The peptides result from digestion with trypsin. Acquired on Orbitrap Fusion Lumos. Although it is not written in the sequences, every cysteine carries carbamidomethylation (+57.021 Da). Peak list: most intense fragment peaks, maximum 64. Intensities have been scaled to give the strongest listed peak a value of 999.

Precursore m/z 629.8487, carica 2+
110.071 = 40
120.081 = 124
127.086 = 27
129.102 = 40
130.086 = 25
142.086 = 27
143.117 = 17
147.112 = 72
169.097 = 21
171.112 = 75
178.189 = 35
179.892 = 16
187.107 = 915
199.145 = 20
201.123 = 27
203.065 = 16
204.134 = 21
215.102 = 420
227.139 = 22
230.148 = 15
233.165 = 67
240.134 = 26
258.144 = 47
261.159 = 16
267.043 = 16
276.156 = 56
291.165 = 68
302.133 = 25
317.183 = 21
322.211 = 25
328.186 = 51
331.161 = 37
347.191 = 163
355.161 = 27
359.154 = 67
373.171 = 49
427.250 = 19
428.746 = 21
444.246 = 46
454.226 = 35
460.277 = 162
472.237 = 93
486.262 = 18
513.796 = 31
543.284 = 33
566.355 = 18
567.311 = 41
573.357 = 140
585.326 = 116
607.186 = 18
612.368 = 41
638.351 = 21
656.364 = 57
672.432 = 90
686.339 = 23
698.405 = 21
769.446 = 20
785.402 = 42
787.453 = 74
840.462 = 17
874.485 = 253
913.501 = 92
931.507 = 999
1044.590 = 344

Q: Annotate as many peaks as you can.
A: 147.112: y1 +K, 276.156: y2 +E, 347.191: y3 +A, 460.277: y4 +L, 573.357: y5 +L, 672.432: y6 +V, 787.453: y7 +D, 874.485: y8 +S, 931.507: y9 +G, 1044.590: y10 +I, 215.102: b2 +DV, 328.186: b3 +I, 472.237: b5 +GS, 686.339: b7 +DV, 129.102: y1-H2O, 130.086: y1-NH3, 258.144: y2-H2O, 769.446: y7-H2O, 428.746: y8-H2O++, 913.501: y9-H2O, 513.796: y10-H2O++, 454.226: b5-H2O, 187.107: a2, 444.246: a5, 143.117: int IG-CO, 171.112: int IG, 203.065: int SD, 302.133: int SDV, 359.154: int GSDV, 373.171: int IGSD

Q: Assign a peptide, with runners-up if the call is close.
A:
  DVIGSDVLLAEK (99%)

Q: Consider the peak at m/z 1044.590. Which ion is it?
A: m/z 1044.590, ion y10, the last 10 residues (IGSDVLLAEK), charge 1+.

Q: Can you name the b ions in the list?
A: b2, b3, b5 and b7.